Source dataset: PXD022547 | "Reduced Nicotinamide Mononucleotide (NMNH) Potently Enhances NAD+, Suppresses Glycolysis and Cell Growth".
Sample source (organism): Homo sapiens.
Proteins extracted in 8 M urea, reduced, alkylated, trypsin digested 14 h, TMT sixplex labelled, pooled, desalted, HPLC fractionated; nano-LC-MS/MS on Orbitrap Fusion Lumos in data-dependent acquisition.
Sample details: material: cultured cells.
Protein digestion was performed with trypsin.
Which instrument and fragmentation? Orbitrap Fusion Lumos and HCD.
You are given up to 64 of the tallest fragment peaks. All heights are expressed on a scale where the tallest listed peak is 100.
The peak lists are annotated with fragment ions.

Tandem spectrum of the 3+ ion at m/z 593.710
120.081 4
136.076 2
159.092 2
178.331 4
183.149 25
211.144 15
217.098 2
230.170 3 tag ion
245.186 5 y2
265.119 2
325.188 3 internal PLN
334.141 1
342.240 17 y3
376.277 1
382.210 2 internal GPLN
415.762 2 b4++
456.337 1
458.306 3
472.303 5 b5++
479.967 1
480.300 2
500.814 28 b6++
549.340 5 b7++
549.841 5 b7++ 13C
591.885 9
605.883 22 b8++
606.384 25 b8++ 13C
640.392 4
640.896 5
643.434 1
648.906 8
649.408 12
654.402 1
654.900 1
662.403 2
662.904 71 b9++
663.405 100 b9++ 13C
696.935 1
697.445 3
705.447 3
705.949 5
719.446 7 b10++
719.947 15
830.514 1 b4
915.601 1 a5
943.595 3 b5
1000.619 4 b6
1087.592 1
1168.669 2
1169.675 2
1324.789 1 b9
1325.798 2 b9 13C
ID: (+229.16)-K(+229.16)EGGLGPLNIPLL
P(correct): 0.99
Lower-ranked matches: none found
PTMs: a TMT 6/10/11-plex tag on the N-terminus and a TMT 6/10/11-plex tag on K1 | Chemical formula: C77[13C]8H145N17[15N]2O21 | Theoretical neutral mass: 1778.1072 Da | Explained intensity: 69% | Backbone bonds with an ion: 8 of 12 | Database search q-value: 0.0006 | Source protein: Peroxiredoxin-2 (PRDX2, P32119) | Observed mass: 1778.108 Da